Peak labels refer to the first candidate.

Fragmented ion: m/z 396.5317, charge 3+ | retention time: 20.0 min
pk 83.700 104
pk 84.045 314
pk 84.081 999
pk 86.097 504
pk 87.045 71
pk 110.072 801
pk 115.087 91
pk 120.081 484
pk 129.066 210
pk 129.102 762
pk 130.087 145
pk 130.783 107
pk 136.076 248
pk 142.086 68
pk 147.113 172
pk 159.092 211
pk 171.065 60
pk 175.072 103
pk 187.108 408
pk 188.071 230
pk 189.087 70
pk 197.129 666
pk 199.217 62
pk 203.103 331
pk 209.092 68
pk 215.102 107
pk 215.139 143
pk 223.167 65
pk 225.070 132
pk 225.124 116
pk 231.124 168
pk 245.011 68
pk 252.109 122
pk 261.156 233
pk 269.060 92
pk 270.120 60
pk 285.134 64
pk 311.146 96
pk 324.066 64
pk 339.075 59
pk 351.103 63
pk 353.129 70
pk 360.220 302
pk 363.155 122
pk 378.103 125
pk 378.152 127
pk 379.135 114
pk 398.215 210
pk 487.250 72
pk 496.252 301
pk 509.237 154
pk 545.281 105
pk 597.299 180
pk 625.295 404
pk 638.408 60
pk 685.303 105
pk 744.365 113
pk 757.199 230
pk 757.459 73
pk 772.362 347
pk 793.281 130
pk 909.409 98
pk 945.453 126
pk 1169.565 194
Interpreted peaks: 147.113 [y1 +K], 261.156 [y2 +N], 398.215 [y3 +H], 545.281 [y4 +F], 945.453 [y7 +DRE], 129.102 [y1-18], 130.087 [y1-17], 225.124 [b2-18], 496.252 [b4-18], 625.295 [b5-18], 772.362 [b6-18], 215.139 [a2], 84.045 [imm. E-18], 84.081 [imm. K-17], 86.097 [imm. L/I], 110.072 [imm. H], 120.081 [imm. F]
Top hit: EIDREFHNK
Match probability: 99%
Could also be: none in contention
Formula: C51H78N16O17; Theoretical neutral mass: 1186.5731 Da; Matched intensity: 49%; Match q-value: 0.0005; Protein's organism: Homo sapiens; Neutral mass: 1186.573 Da; Residues whose order the peaks leave open: E1-I2, D3-E5

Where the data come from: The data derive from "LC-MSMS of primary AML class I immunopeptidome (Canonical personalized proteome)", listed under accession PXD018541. The origin of the sample is Homo sapiens. Recorded for this sample: material: leukemic blasts; clinical group: acute myeloid leukemia; extract: MHC class I peptides. Digestion: none; peptides measured without protease treatment. Mass spectrometer used: Q Exactive HF.